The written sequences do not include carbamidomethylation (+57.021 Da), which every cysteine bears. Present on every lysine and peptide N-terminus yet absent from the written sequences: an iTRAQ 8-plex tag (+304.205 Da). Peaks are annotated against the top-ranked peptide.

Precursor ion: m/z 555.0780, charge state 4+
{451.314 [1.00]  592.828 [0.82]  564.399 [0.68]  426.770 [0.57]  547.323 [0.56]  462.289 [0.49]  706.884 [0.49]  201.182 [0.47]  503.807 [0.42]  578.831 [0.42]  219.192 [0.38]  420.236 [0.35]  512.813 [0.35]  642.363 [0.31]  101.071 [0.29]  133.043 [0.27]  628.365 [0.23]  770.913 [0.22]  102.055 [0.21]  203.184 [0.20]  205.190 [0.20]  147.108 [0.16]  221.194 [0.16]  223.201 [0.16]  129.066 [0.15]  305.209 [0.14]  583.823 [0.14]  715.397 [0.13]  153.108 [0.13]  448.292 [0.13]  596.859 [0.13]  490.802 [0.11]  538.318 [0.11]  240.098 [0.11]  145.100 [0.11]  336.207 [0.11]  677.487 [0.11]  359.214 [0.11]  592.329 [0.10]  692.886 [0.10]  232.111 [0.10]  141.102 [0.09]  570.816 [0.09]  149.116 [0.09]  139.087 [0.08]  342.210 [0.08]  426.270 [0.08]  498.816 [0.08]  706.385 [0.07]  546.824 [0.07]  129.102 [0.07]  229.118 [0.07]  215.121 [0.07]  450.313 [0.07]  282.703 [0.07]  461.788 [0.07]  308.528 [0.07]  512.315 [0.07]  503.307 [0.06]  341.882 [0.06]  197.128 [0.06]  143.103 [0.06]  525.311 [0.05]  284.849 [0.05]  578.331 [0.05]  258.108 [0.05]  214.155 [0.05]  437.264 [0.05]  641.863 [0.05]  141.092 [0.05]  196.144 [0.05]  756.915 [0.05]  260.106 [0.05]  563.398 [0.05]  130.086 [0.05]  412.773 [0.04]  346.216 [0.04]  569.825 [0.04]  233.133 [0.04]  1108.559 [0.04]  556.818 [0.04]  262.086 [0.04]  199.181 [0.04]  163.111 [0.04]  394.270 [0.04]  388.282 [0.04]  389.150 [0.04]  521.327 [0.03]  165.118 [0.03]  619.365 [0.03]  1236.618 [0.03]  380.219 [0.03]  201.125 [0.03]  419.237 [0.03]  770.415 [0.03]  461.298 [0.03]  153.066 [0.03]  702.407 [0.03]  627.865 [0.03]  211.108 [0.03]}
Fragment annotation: [(451.314, "y1 +K"), (564.399, "y2 +L"), (282.703, "y2 2+"), (677.487, "y3 +I"), (420.236, "b1 +D"), (426.770, "b2 2+ +K"), (462.289, "b3 2+ +A"), (512.813, "b4 2+ +T"), (592.828, "b5 2+ +C"), (642.363, "b6 2+ +V"), (706.884, "b7 2+ +E"), (770.913, "b8 2+ +Q"), (503.807, "b4-H2O 2+"), (583.823, "b5-H2O 2+"), (211.108, "VE-H2O internal"), (229.118, "VE internal"), (232.111, "CV-CO internal"), (240.098, "EQ-H2O internal"), (258.108, "EQ internal"), (260.106, "CV internal"), (262.086, "TC internal"), (389.150, "CVE internal"), (101.071, "imm(Q)"), (102.055, "imm(E)"), (133.043, "imm(C(cam))"), (305.209, "tag ion")]
ID: DKATCVEQILK - 99%
Modified residues: only the fixed ones | Elemental formula: C76[13C]21H169N24[15N]3O28S | Monoisotopic mass: 2216.2967 Da | Precursor error: -6.2 ppm | Explained intensity: 51% | Bond coverage: 10 of 10 | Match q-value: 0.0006 | Precursor neutral mass: 2216.283 Da | Residues the ladder does not order: none

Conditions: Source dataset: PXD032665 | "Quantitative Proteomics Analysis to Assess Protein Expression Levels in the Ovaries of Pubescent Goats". The biological material was derived from Capra hircus. Sample details: strain: Anhui white goat; material: ovary; itraq mix: prepubertal and pubertal ovaries. The protease here was trypsin. The data come from Q Exactive HF.